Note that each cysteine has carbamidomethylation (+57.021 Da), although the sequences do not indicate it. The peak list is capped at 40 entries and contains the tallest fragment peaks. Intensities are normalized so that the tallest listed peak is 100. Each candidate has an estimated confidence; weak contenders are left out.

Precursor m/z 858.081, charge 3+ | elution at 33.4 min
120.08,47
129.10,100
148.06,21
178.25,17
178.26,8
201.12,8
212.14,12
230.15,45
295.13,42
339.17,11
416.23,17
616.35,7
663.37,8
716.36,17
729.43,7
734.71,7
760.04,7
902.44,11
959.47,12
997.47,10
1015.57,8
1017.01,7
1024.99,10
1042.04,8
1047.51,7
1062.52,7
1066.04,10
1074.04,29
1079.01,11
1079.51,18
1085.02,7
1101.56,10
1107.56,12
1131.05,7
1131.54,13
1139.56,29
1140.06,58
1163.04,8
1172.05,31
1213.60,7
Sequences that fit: {"TKWSLLQQQKTARSNM[Oxidation]DNMFE": "85%", "TKWSLLQQQKTARSNMDNM[Oxidation]FE": "5%"}
Too few site-determining ions to place the modification firmly.
Modifications: oxidation on M16; Elemental formula: C109H174N32O36S2; Theoretical neutral mass: 2571.2210 Da; Bond coverage: 8 of 20; Organism: Homo sapiens; Observed mass: 2571.221 Da; Order taken from the database: T1-K2, S4-L5, Q7-D17
Matched peaks under the best match: y1 (148.06), y2 (295.13), y18^2+ (1079.01), y19^2+ (1172.05), b2 (230.15), b3 (416.23), b5 (616.35), b6 (729.43), b17^2+ (1017.01), b18^2+ (1074.04), b19^2+ (1139.56), y19-CH4SO^2+ (1140.06), y19-H2O^2+ (1163.04), b2-H2O (212.14), b19-NH3^2+ (1131.05), SL internal (201.12), immonium F (120.08), y18^2+ isotope (1079.51), b19-NH3^2+ isotope (1131.54)

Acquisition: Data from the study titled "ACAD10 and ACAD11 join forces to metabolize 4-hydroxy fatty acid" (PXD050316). The biological material was derived from Homo sapiens. The study examines how ACAD10 and ACAD11 metabolize 4-hydroxy fatty acids and how ACAD10 is internally cleaved during maturation. This dataset contains proteomic analysis of HA-tagged ACAD10 pulled down from HepG2 cells, used to map the internal cleavage site of ACAD10 by searching with trypsin or GluC (semi-specific) digestion settings. Conditions of this sample: material: cell lysate affinity pull-down; extract: anti-HA pull-down. The digesting enzyme was Glu-C. The peptide ions were fragmented by HCD; the mass spectrometer was Orbitrap Fusion Lumos.